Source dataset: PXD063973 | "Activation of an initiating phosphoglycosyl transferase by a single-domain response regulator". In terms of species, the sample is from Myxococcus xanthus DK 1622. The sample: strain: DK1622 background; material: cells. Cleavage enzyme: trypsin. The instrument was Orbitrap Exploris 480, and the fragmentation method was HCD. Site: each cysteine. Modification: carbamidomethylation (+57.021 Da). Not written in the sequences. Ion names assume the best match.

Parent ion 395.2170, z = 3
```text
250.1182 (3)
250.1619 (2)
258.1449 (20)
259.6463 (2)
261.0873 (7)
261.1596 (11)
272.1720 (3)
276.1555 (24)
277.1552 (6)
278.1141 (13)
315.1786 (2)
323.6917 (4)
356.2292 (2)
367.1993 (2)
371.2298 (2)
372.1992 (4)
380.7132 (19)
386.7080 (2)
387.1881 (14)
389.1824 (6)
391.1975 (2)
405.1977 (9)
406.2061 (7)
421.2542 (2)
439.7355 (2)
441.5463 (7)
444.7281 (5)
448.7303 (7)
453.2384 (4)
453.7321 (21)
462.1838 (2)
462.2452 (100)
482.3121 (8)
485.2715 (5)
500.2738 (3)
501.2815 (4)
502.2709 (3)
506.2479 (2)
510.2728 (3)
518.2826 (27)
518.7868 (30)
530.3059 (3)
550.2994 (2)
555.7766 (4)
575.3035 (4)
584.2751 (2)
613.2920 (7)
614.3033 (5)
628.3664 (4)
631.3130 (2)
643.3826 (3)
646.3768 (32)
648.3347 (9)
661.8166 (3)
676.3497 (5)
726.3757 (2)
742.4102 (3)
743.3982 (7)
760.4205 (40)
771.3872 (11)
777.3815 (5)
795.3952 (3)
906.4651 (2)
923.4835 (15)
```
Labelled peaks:
276.1555	y2 +EK
405.1977	y3 +E
518.2826	y4 +L
259.6463	y4^2
646.3768	y5 +K
323.6917	y5^2
760.4205	y6 +N
380.7132	y6^2
923.4835	y7 +Y
462.2452	y7^2
518.7868	y8^2 +I
261.1596	b2 +FI
258.1449	y2-18
387.1881	y3-18
500.2738	y4-18
628.3664	y5-18
315.1786	y5-17^2
742.4102	y6-18
743.3982	y6-17
372.1992	y6-17^2
906.4651	y7-17
453.2384	y7-18^2
453.7321	y7-17^2
250.1182	int. YN-28
277.1552	int. IY
278.1141	int. YN
356.2292	int. NKL
371.2298	int. KLE
391.1975	int. IYN
406.2061	int. YNK
485.2715	int. NKLE
What it could be: {"FIYNKLEEK": "99%"}
Formula: C56H86N12O16
Monoisotopic mass: 1182.6285 Da
Share of listed intensity explained: 77%
Backbone bonds with an ion: 7 of 8
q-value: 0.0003
Protein match: DNA-directed RNA polymerase subunit beta' (rpoC, Q1D7U2)
Residues: 381-389
Measured neutral mass: 1182.629 Da
Peptide ends: one end was not made by the enzyme
Stretches of unproven order: E8-K9